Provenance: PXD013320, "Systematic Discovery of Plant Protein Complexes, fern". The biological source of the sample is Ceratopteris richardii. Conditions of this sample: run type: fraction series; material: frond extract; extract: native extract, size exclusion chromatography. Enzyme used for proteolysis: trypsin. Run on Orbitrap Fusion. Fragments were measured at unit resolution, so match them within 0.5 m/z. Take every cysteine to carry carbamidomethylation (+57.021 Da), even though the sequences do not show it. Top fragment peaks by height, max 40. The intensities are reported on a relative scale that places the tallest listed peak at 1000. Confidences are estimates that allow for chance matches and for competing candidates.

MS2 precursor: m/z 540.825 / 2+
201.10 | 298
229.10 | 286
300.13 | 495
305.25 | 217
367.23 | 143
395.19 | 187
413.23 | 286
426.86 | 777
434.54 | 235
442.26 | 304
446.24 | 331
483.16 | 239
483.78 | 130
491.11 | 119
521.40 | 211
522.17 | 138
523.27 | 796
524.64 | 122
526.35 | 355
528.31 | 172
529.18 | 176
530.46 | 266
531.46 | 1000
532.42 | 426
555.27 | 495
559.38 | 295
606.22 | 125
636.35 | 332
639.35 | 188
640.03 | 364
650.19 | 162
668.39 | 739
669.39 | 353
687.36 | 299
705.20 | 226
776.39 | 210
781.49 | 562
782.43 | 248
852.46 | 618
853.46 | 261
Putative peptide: DLALLIHGTK
Estimated probability: 0.99
Could also be: n/a
PTMs: none
Calculated mass: 1079.6339 Da
Cleavages seen: 6 of 9
Source protein: Isocitrate dehydrogenase [NADP] (KP509_13G063700, A0A8T2TGD2)
Protein positions: 437-446
Assigned peaks: 305.25 [y3], 442.26 [y4], 555.27 [y5], 668.39 [y6], 781.49 [y7], 852.46 [y8], 426.86 [y8^2], 229.10 [b2], 300.13 [b3], 413.23 [b4], 526.35 [b5], 639.35 [b6], 776.39 [b7], 395.19 [b4-H2O], 201.10 [a2], 531.46 [precursor-H2O^2], 669.39 [y6 iso1], 782.43 [y7 iso1], 853.46 [y8 iso1]